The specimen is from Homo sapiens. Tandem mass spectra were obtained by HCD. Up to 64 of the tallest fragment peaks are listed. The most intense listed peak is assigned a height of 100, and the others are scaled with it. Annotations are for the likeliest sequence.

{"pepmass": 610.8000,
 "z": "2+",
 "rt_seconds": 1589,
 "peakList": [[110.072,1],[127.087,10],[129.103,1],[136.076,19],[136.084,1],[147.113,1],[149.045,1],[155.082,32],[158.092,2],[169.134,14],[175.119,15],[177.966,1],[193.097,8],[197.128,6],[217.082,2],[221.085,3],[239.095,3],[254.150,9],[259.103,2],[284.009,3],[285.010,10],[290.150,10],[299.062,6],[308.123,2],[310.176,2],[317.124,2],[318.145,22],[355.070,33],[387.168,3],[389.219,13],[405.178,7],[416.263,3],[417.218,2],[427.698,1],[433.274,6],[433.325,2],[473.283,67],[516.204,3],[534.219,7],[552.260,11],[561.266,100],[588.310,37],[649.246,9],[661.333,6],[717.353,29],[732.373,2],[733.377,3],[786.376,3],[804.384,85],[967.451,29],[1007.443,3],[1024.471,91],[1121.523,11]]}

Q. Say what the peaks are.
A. 175.12 y1 +R | 416.26 y4 +GAL | 473.28 y5 +G | 588.31 y6 +D | 717.35 y7 +E | 804.38 y8 +S | 967.45 y9 +Y | 1024.47 y10 +G | 1121.52 y11 +P | 561.27 y11++ | 197.13 b2 +VP | 254.15 b3 +G | 417.22 b4 +Y | 158.09 y1-NH3 | 786.38 y8-H2O | 1007.44 y10-NH3 | 552.26 y11-H2O++ | 169.13 a2 | 389.22 a4 | 127.09 internal-PG-CO | 155.08 internal-PG | 217.08 internal-SE | 308.12 internal-GYS | 318.15 internal-PGY | 405.18 internal-PGYS | 534.22 internal-PGYSE | 649.25 internal-PGYSED | 136.08 Imm-Y

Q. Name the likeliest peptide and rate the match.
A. VPGYSEDGGALR
Probability correct: 99%
Other possibilities: none

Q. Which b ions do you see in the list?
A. b2, b3 and b4.

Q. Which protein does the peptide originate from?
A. WD repeat domain phosphoinositide-interacting protein 1 (WIPI1, Q5MNZ9), residues 396 to 407.